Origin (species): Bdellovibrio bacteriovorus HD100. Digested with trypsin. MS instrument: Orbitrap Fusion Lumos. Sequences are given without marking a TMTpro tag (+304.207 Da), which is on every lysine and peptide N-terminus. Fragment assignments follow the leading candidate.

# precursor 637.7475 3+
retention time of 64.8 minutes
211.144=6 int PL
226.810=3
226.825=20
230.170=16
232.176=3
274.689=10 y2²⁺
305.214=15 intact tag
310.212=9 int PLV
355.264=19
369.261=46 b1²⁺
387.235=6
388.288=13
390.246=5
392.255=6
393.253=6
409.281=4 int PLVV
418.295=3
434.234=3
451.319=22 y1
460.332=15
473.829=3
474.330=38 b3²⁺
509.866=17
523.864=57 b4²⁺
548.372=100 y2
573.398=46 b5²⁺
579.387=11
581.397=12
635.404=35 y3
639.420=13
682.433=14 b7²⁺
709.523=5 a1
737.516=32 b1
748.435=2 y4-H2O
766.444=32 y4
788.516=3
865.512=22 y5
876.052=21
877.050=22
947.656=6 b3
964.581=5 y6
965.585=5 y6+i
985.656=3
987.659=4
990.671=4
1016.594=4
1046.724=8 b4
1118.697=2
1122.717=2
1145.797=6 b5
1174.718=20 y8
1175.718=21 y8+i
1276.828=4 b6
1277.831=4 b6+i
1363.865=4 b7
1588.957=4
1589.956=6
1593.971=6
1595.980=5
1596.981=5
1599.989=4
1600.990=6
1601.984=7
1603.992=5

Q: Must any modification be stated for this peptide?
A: No modification to report.

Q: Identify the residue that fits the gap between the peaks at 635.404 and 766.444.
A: That is a gap of 131.040, so it matches methionine (M) (residue mass 131.040).

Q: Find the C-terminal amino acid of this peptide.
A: Lysine, symbol K.

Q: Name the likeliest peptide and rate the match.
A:
#1 KPLVVMSPK (99%)

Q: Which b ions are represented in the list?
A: b1, b3, b4, b5, b6 and b7.

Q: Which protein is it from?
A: oxoglutarate dehydrogenase (succinyl-transferring) (sucA, Q6MJP2), residues 739 to 747.

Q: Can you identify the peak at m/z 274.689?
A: You are looking at y2²⁺ at m/z 274.689, which corresponds to the last 2 residues (PK), charge 2+.